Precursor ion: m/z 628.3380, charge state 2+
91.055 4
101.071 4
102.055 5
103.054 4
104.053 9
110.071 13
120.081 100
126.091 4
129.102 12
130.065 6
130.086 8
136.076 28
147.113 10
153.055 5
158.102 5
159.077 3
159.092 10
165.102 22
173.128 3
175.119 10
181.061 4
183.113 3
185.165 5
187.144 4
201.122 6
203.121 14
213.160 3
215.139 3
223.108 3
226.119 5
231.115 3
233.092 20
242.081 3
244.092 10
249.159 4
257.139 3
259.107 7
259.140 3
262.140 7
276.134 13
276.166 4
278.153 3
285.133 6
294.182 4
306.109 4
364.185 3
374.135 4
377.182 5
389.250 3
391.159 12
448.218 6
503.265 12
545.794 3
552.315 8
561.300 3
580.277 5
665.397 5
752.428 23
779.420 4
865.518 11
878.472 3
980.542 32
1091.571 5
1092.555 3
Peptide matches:
- FQDISLYITR (prob. 99%)
Modified residues: none
Formula: C58H90N14O17
Monoisotopic mass: 1254.6608 Da
Error: +0.5 ppm
Precursor neutral mass: 1254.661 Da
Residues whose order the peaks leave open: F1-Q2
Labelled peaks: 175.119 [y1+], 276.166 [y2+], 389.250 [y3+], 552.315 [y4+], 665.397 [y5+], 752.428 [y6+], 865.518 [y7+], 980.542 [y8+], 276.134 [b2+], 391.159 [b3+], 259.140 [y2-NH3+], 1091.571 [y9-NH3+], 545.794 [y9-H2O++], 259.107 [b2-NH3+], 374.135 [b3-NH3+], 173.128 [int. IS-CO], 183.113 [int. IS-H2O], 187.144 [int. IT-CO], 201.122 [int. IS], 215.139 [int. IT], 244.092 [int. QD], 364.185 [int. SLY], 101.071 [immonium Q], 120.081 [immonium F], 136.076 [immonium Y]

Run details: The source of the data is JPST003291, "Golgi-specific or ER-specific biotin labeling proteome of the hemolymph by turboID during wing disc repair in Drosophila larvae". Biological source: Drosophila melanogaster. Sample conditions: material: larval hemolymph; genotype: fat body Mgat2-V5-TurboID (Golgi-targeted); treatment: wing disc ablation. Proteins were digested with trypsin. MS instrument: Q Exactive | fragmentation: HCD.